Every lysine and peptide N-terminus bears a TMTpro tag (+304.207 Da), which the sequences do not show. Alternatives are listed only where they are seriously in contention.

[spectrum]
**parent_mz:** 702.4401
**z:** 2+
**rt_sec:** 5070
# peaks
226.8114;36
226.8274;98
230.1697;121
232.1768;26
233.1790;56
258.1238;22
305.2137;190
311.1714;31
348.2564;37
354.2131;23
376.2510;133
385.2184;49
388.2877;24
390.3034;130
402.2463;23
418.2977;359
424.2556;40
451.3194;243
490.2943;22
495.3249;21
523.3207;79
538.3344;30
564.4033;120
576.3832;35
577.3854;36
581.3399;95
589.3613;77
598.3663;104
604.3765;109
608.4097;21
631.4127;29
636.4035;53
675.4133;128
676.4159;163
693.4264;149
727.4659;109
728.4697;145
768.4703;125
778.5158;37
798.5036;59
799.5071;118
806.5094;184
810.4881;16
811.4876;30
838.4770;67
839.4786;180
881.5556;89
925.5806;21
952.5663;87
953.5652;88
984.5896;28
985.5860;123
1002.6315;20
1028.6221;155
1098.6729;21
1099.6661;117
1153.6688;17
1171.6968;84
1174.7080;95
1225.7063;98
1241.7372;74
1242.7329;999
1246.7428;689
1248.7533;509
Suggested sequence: AFLGLPVGGIR (prob. 99%)
Error: +2.5 ppm | Intensity explained: 24% | Backbone bonds with an ion: 6 of 10
Fragment matches: tag ion at 305.2137 | int PVGG at 311.1714 | a1 at 348.2564 | b1 at 376.2510 | y4-NH3 at 385.2184 | y4 at 402.2463 | int PVGGI at 424.2556 | a2 at 495.3249 | b2 at 523.3207 | y6-NH3 at 581.3399 | y6 at 598.3663 | a3 at 608.4097 | b3 at 636.4035 | b4-H2O at 675.4133 | b4 at 693.4264 | y8 at 768.4703 | a5 at 778.5158 | b5 at 806.5094 | y9 at 881.5556 | b7 at 1002.6315 | y10 at 1028.6221 | b9-H2O at 1098.6729

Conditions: The protein sample was treated with trypsin for digestion. Instrument used: Orbitrap Fusion Lumos.